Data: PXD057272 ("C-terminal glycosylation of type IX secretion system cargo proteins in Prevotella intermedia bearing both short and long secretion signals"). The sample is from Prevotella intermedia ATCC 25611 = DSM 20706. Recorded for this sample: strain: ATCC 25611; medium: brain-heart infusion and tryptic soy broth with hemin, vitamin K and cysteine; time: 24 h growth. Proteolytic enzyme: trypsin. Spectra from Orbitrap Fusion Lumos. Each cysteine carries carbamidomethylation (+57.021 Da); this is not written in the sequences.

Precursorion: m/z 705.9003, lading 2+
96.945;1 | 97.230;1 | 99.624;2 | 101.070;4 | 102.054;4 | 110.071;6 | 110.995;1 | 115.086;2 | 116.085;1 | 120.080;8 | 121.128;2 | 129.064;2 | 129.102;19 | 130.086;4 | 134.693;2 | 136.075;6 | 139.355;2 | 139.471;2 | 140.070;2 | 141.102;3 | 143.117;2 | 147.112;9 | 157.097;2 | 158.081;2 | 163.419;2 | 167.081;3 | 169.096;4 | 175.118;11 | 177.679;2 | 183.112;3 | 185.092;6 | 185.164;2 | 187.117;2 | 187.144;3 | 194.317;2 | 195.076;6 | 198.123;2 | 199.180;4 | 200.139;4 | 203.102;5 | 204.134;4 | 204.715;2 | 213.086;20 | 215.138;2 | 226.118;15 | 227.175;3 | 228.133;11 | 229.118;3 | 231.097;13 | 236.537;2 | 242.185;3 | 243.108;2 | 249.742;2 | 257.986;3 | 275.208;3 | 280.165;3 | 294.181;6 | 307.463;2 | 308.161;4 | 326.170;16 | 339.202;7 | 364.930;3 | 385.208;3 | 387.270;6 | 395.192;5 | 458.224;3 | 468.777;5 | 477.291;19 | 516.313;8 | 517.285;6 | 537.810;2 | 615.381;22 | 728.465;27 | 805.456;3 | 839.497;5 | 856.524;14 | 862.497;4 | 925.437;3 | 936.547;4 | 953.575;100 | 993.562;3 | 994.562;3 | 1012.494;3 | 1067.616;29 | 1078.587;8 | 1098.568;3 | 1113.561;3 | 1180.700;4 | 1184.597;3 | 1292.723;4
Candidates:
1) ETINPQIVEVLR [99%]
Mass error: -1.3 ppm
Explained intensity: 63%
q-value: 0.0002
Measured neutral mass: 1409.786 Da
Peptide ends: one end was not made by the enzyme
Stretches of unproven order: E1-T2, V10-L11
Interpreted peaks: 101.070: imm(Q), 102.054: a1, 175.118: y1, 187.144: int TI-CO, 198.123: int PQ-CO, 200.139: int IN-CO, 203.102: a2, 213.086: b2-H2O, 215.138: int TI, 226.118: int PQ, 228.133: int IN, 229.118: int VE, 231.097: b2, 326.170: b3-H2O, 339.202: int PQI, 387.270: y3, 458.224: b4, 468.777: y8-NH3++, 477.291: y8++, 516.313: y4, 615.381: y5, 728.465: y6, 839.497: y7-NH3, 856.524: y7, 936.547: y8-NH3, 953.575: y8, 1067.616: y9, 1180.700: y10